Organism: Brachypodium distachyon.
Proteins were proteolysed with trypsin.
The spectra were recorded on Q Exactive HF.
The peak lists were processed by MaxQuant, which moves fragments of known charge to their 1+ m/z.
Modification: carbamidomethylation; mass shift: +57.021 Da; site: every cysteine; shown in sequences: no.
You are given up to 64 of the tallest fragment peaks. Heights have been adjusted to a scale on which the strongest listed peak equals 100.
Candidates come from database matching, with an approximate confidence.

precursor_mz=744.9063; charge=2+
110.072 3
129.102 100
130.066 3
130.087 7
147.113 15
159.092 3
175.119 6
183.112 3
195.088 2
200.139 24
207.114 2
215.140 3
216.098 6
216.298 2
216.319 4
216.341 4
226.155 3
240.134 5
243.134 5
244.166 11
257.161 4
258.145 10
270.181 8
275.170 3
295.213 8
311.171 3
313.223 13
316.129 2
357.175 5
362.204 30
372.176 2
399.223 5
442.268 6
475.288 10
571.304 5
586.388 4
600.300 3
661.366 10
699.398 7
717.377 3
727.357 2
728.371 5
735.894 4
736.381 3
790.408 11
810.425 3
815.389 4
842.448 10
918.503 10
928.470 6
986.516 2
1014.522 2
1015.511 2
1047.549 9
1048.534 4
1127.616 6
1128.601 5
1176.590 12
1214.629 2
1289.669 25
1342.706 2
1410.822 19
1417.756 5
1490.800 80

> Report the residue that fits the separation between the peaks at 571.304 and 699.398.
The separation is 128.094, consistent with lysine (K) at residue mass 128.095.

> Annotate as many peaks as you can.
147.113 = y1+, 275.170 = y2+, 362.204 = y3+, 475.288 = y4+, 661.366 = y5+, 790.408 = y6+, 918.503 = y7+, 1047.549 = y8+, 1176.590 = y9+, 1289.669 = y10+, 1417.756 = y11+, 200.139 = b2+, 313.223 = b3+, 442.268 = b4+, 571.304 = b5+, 699.398 = b6+, 1014.522 = b8+, 1127.616 = b9+, 1214.629 = b10+, 1342.706 = b11+, 129.102 = y1-H2O+, 130.087 = y1-NH3+, 257.161 = y2-H2O+, 258.145 = y2-NH3+, 183.112 = b2-NH3+, 295.213 = b3-H2O+, 810.425 = b7-H2O+, 735.894 = p-H2O++, 736.381 = p-NH3++, 215.140 = LE-CO internal, 216.098 = SQ internal, 243.134 = LE internal, 316.129 = EW internal, 372.176 = LEE internal, 159.092 = W immonium

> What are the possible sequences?
1. AKLEEKEWISQK: secure, 99%

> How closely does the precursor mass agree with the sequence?
The calculated m/z equals 744.9065; accordingly, the error equals -0.2 ppm.

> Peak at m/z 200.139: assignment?
For m/z 200.139, the assignment is b2+: the first 2 residues (AK), charge 1+.

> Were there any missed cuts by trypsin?
The sequence shows 2: after K2 and K6.

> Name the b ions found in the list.
b2, b3, b4, b5, b6, b8, b9, b10 and b11.